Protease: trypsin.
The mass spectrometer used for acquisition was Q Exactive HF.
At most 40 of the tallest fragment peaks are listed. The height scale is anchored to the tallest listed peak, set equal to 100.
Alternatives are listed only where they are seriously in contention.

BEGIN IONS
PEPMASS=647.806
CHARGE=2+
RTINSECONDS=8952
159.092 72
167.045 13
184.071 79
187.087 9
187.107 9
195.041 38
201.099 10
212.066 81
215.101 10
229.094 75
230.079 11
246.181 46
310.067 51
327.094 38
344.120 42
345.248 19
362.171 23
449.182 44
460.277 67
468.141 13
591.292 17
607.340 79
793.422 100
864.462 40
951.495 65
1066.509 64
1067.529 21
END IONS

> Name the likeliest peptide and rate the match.
NNDSAWFDVVK 0.99

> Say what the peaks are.
246.181 y2 | 345.248 y3 | 460.277 y4 | 607.340 y5 | 793.422 y6 | 864.462 y7 | 951.495 y8 | 1066.509 y9 | 229.094 b2 | 344.120 b3 | 212.066 b2-NH3 | 327.094 b3-NH3 | 201.099 a2 | 187.107 internal DV-CO | 215.101 internal DV | 230.079 internal ND | 362.171 internal FDV | 449.182 internal WFD | 159.092 imm(W)

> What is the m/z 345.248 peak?
m/z 345.248: y3, the last 3 residues (VVK), charge 1+.

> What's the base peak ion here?
m/z 793.422 = y6; the last 6 residues (WFDVVK), charge 1+.

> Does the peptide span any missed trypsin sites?
Zero missed sites.

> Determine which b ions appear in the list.
b2 and b3.